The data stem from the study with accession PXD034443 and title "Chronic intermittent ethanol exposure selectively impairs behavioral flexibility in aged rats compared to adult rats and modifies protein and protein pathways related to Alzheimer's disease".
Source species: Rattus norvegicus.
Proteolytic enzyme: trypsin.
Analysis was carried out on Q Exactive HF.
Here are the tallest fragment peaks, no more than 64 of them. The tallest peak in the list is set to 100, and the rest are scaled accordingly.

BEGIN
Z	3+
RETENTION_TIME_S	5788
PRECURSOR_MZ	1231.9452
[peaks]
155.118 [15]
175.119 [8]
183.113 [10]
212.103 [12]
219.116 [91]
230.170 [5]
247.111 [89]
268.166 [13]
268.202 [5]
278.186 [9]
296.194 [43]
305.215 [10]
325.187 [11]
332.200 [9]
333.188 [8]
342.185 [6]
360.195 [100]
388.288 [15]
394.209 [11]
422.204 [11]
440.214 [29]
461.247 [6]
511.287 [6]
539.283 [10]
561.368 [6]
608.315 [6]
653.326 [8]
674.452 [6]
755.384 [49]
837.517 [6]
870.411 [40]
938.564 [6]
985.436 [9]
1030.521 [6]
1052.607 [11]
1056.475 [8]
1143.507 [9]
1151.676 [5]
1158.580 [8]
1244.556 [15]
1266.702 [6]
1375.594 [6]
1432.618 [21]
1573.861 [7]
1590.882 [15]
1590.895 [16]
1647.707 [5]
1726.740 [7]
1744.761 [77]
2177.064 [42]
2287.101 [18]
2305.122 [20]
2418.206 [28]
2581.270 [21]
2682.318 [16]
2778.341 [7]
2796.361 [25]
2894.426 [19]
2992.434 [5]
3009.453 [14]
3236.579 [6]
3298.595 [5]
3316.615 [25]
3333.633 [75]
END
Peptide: M(ox)VIPGGIDVNTYLQK(tmtpro)PSQGMTSADDFFQGTR - 99%
Molecular formula: C155[13C]7H254N40[15N]2O52S2; Cleavages seen: 22 of 30; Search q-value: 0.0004; Organism: Rattus norvegicus; Precursor neutral mass: 3692.814 Da
Assigned peaks:
* 175.12 = y1
* 183.11 = b2-CH4SO
* 212.10 = PGG internal
* 219.12 = a2
* 247.11 = b2
* 268.17 = IPG internal
* 305.22 = intact tag
* 325.19 = IPGG internal
* 332.20 = a3
* 333.19 = y3
* 342.19 = b3-H2O
* 360.20 = b3
* 440.21 = PGGID internal
* 461.25 = y4
* 539.28 = PGGIDV internal
* 561.37 = QK(tmtpro) internal
* 608.32 = y5
* 674.45 = LQK(tmtpro) internal
* 755.38 = y6
* 837.52 = YLQK(tmtpro) internal
* 870.41 = y7
* 985.44 = y8
* 1056.48 = y9
* 1143.51 = y10
* 1244.56 = y11
* 1375.59 = y12
* 1432.62 = y13
* 1647.71 = y15
* 1726.74 = y16-H2O
* 1744.76 = y16
* 2177.06 = y17
* 2287.10 = y18-H2O
* 2305.12 = y18
* 2418.21 = y19
* 2581.27 = y20
* 2682.32 = y21
* 2778.34 = y22-H2O
* 2796.36 = y22
* 2992.43 = y24-H2O
* 3316.62 = y28-H2O